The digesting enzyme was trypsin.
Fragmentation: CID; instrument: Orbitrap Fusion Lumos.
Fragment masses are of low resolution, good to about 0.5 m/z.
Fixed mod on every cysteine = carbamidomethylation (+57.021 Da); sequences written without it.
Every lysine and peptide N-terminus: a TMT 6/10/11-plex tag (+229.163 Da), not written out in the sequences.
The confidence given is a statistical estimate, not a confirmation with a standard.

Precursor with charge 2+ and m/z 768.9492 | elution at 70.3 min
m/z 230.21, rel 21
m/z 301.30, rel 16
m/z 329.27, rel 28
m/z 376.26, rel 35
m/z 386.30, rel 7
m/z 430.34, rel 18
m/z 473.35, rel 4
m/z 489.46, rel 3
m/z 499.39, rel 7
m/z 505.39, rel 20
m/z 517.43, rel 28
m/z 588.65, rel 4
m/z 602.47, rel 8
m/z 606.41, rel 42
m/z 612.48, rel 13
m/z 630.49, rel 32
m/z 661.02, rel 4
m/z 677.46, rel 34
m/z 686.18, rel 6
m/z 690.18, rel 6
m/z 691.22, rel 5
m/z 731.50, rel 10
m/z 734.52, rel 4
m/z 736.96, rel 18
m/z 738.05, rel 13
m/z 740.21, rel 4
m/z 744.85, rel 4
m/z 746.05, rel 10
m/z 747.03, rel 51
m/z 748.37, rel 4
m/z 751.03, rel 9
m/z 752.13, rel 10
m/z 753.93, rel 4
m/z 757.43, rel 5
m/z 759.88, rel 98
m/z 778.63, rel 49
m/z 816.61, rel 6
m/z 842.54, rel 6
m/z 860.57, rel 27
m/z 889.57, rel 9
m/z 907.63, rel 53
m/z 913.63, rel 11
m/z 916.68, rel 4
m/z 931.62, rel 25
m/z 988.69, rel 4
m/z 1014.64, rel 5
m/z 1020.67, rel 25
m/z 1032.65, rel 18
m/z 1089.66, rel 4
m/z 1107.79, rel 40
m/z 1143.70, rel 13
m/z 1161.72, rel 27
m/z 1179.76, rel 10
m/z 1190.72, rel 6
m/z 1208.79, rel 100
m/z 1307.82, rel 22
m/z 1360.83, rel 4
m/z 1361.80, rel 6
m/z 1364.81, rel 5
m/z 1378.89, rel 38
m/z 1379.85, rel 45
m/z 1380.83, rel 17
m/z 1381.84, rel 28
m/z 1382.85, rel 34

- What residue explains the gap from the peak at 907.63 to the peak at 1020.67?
  The peaks are 113.04 apart, matching leucine or isoleucine (L/I) with residue mass 113.08.

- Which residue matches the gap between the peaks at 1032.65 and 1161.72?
  The distance between the peaks is 129.07, which fits the residue mass of glutamate (E), 129.04.

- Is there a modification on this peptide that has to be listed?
  No modification to report.

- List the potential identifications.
  1) VTSLETATEK: secure

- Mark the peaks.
  y1 at 376.26; y2 at 505.39; y3 at 606.41; y4 at 677.46; y5 at 778.63; y6 at 907.63; y7 at 1020.67; y8 at 1107.79; y9 at 1208.79; b1 at 329.27; b2 at 430.34; b3 at 517.43; b4 at 630.49; b6 at 860.57; b7 at 931.62; b8 at 1032.65; b9 at 1161.72; y6-H2O at 889.57; y8-H2O at 1089.66; y9-H2O at 1190.72; b3-H2O at 499.39; b4-H2O at 612.48; b6-H2O at 842.54; b7-H2O at 913.63; b8-H2O at 1014.64; b9-H2O at 1143.70; a1 at 301.30; a3 at 489.46; a4 at 602.47; a5 at 731.50; p-H2O²⁺ at 759.88

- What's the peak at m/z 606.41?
  The ion y3 gives the peak at m/z 606.41; it corresponds to the last 3 residues (TEK), charge 1+.

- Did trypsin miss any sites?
  Zero missed sites.

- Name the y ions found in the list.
  y1, y2, y3, y4, y5, y6, y7, y8 and y9.

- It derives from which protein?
  Protein Daple (CCDC88C, Q9P219), residues 651 to 660.